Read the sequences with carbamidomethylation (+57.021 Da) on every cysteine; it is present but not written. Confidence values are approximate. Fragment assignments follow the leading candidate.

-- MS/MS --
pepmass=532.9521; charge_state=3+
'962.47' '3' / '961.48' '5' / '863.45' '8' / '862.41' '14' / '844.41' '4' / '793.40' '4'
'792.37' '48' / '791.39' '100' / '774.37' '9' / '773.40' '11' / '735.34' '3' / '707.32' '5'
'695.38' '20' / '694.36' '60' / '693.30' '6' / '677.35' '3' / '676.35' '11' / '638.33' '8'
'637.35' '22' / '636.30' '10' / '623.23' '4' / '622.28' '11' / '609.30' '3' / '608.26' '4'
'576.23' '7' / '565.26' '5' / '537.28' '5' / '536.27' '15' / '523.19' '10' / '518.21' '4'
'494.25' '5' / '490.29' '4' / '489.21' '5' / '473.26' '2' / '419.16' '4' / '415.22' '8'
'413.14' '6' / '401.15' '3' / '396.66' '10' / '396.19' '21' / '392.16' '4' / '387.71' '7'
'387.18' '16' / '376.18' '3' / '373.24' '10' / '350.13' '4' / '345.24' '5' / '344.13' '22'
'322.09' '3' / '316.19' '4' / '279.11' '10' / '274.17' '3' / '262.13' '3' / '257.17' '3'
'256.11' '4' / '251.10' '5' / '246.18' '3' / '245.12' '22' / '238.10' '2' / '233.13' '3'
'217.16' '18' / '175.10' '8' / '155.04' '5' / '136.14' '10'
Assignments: 175.10 y1, 274.17 y2, 373.24 y3, 536.27 y4, 637.35 y5, 694.36 y6, 791.39 y7, 396.19 y7++, 862.41 y8, 961.48 y9, 279.11 b2, 392.16 b3, 489.21 b4, 245.12 b4++, 636.30 b5, 735.34 b6, 256.11 y2-H2O, 676.35 y6-H2O, 773.40 y7-H2O, 387.18 y7-H2O++, 844.41 y8-H2O, 251.10 a2, 608.26 a5, 707.32 a6, 136.14 imm(Y), 537.28 y4 isotope, 638.33 y5 isotope, 695.38 y6 isotope, 792.37 y7 isotope, 863.45 y8 isotope, 962.47 y9 isotope
Proposed sequence: YDIPFVAPGTYVVR (99%)
Modified residues: none; Formula: C77H113N17O20; Monoisotopic mass: 1595.8348 Da; Precursor mass error: -0.2 ppm; Share of listed intensity explained: 71%; Bond coverage: 12 of 13; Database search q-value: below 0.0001; Source protein: Cna B-type (Tery_3498, Q10YT6); Protein positions: 1248-1261; Order not fixed by the main ion series: Y1-D2

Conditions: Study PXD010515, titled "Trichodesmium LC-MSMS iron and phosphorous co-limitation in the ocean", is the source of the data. Origin (species): Trichodesmium erythraeum IMS101. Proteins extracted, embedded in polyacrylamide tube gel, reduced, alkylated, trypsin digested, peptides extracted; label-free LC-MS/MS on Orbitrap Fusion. Experimental condition: strain: IMS101. Digestion protease: trypsin. Measured on Orbitrap Fusion. Fragment tolerance: 0.5 m/z.